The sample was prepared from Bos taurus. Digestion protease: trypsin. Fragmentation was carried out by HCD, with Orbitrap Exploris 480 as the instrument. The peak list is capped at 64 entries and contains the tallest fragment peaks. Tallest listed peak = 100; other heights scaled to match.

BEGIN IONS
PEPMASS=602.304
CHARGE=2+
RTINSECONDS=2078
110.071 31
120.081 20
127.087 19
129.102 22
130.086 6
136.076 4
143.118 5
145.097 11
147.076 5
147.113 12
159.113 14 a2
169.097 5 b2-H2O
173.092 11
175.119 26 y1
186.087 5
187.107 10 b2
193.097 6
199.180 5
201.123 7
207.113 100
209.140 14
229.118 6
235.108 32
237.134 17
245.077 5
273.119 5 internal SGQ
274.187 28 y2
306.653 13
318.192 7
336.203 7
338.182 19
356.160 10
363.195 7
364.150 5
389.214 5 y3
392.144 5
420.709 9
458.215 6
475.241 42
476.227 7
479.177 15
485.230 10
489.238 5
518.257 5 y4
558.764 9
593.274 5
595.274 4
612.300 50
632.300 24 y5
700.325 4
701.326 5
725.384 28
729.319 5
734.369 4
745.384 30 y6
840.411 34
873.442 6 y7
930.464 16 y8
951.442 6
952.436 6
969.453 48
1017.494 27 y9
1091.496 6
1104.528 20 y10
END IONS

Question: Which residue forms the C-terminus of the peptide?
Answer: Residue: arginine (R).

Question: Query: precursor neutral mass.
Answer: (m/z − 1.00728) × 2 = 1202.593 Da.

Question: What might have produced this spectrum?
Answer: VSSGQLNEDVR
Assignment confidence: near certain

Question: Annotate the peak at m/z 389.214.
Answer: The peak at m/z 389.214 is the ion y3, which here means the last 3 residues (DVR), charge 1+.